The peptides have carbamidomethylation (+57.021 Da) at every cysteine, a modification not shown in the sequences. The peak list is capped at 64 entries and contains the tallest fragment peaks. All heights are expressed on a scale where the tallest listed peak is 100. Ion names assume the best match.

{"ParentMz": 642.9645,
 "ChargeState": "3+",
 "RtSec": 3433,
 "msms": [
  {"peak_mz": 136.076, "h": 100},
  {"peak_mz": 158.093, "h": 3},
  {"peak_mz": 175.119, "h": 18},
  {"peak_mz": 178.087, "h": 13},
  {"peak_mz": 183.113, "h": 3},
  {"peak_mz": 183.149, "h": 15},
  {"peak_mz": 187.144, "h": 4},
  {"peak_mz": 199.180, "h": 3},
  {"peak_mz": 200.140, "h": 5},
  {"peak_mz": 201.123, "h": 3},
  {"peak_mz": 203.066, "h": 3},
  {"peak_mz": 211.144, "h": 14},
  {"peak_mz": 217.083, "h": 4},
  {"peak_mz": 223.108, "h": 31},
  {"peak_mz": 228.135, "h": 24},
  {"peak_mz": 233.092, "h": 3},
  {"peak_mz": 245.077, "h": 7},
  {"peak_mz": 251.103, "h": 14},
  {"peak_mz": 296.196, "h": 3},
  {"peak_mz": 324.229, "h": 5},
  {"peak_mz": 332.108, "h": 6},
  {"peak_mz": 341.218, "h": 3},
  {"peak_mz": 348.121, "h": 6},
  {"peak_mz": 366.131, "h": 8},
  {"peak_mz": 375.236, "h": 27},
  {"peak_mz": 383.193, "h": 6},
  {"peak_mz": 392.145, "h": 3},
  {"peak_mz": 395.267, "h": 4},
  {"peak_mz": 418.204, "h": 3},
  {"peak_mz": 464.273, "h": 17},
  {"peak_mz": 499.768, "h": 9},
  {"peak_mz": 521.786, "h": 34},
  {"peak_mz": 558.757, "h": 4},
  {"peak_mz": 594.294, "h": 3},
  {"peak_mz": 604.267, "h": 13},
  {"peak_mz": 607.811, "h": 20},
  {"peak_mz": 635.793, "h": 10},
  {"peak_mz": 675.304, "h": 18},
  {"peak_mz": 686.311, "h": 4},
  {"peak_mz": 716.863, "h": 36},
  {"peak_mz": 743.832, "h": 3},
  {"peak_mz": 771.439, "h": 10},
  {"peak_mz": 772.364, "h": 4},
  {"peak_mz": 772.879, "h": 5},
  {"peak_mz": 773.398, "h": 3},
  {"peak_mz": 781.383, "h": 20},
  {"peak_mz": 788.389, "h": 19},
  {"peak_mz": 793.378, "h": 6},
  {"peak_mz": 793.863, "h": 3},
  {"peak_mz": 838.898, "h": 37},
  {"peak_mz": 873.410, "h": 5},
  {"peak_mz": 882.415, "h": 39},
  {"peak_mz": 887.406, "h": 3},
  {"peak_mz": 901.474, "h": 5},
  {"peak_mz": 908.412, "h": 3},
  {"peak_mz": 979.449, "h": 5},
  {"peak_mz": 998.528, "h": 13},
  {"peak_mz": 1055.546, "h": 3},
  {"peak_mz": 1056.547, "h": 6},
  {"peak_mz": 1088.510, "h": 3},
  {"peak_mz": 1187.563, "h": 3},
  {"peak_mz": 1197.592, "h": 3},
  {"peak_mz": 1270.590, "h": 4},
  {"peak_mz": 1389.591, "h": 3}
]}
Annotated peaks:
175.12,y1 +R
375.24,y3 +SL
771.44,y7
464.27,y8(2+) +R
521.79,y9(2+) +D
607.81,y11(2+) +GD
716.86,y13(2+) +FA
781.38,y14(2+) +E
838.90,y15(2+) +D
882.42,y16(2+) +S
251.10,b2 +YS
366.13,b3 +D
158.09,y1-NH3
1197.59,y11-NH3
772.88,y14-NH3(2+)
873.41,y16-H2O(2+)
233.09,b2-H2O
348.12,b3-H2O
223.11,a2
183.11,internal-SL-H2O
201.12,internal-SL
203.07,internal-SD
217.08,internal-DE-CO
245.08,internal-DE
332.11,internal-SDE
392.15,internal-DEF
136.08,imm. Y
Putative peptide: YSDEFAGDDRPALDSLR
Chance of being right: 0.99
Runners-up: none in contention
Modifications: none | Chemical formula: C82H123N23O31 | Monoisotopic mass: 1925.8755 Da | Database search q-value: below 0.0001 | Protein's organism: Paracoccus denitrificans | Precursor neutral mass: 1925.872 Da | Order not fixed by the main ion series: F5-A6, G7-D8, P11-D14, S15-L16

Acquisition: Derived from Paracoccus denitrificans PD1222. The sample: strain: PD1222; material: cells; time: mid-exponential phase; extract: SDS lysate, tryptic peptides (SP3). Proteolytic enzyme: trypsin. Spectrometer: Q Exactive.